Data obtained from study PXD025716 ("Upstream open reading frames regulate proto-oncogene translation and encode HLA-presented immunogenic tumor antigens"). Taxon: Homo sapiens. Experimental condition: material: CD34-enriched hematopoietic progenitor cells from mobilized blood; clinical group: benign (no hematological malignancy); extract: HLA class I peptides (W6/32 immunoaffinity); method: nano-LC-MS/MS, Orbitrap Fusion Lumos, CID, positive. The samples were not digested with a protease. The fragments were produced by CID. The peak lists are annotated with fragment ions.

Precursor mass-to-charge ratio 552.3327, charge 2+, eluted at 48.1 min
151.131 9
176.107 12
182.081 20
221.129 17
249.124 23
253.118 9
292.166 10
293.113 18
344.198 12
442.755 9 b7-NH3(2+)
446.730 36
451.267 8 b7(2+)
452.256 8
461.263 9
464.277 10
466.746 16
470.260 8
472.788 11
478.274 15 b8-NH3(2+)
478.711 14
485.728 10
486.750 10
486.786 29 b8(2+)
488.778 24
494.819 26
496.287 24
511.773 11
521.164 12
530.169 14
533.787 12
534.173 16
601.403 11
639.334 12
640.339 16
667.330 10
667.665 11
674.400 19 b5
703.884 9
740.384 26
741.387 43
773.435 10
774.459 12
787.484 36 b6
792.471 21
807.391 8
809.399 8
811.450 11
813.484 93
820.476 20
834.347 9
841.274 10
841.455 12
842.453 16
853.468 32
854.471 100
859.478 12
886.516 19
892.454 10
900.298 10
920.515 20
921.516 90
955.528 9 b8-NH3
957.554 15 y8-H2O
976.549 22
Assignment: KRFEIINAI
Conf.: high
Modifications: none
Chemical formula: C51H86N14O13
Calculated monoisotopic mass: 1102.6499 Da
Explained intensity: 11%
Backbone bonds with an ion: 4 of 8
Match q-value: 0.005
From protein: Nucleosome assembly protein 1-like 1 (NAP1L1, P55209)
Organism: Homo sapiens
Neutral mass: 1102.651 Da
Stretches of unproven order: K1-I5
Probably co-isolated: FTITKTVEY (2+), giving 182.081: y1, 249.124: b2, 639.334: y5, 740.384: y6, 853.468: y7, 920.515: b8